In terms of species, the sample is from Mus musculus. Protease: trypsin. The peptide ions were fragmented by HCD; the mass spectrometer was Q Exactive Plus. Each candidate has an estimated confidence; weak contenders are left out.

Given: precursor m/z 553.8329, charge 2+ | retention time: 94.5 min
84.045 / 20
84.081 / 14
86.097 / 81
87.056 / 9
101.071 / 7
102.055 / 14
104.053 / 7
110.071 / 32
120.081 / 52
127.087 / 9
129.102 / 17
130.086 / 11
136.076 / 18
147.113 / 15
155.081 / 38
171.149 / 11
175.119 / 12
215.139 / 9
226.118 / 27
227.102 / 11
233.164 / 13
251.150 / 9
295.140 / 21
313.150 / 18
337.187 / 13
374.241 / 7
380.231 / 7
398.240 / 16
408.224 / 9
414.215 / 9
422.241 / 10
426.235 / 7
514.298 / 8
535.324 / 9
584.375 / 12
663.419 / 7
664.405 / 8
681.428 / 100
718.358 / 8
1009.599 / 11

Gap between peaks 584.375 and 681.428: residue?
The gap comes to 97.053. The residue that fits is proline (P), residue mass 97.053.

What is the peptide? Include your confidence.
PGASLPPLNLK
Reliability: 99%

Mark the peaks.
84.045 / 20 unknown
84.081 / 14 Imm-K-NH3
86.097 / 81 Imm-L/I
87.056 / 9 Imm-N
101.071 / 7 unknown
102.055 / 14 unknown
104.053 / 7 unknown
110.071 / 32 unknown
120.081 / 52 unknown
127.087 / 9 a2+
129.102 / 17 y1-H2O+
130.086 / 11 y1-NH3+
136.076 / 18 unknown
147.113 / 15 y1+
155.081 / 38 b2+
171.149 / 11 unknown
175.119 / 12 unknown
215.139 / 9 unknown
226.118 / 27 b3+
227.102 / 11 unknown
233.164 / 13 unknown
251.150 / 9 unknown
295.140 / 21 b4-H2O+
313.150 / 18 b4+
337.187 / 13 unknown
374.241 / 7 y3+
380.231 / 7 unknown
398.240 / 16 a5+
408.224 / 9 b5-H2O+
414.215 / 9 unknown
422.241 / 10 int(PPLN)
426.235 / 7 b5+
514.298 / 8 unknown
535.324 / 9 int(PPLNL)
584.375 / 12 y5+
663.419 / 7 unknown
664.405 / 8 y6-NH3+
681.428 / 100 y6+
718.358 / 8 unknown
1009.599 / 11 y10+

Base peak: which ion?
The ion observed at m/z 681.428 is y6+. It represents the last 6 residues (PPLNLK), charge 1+.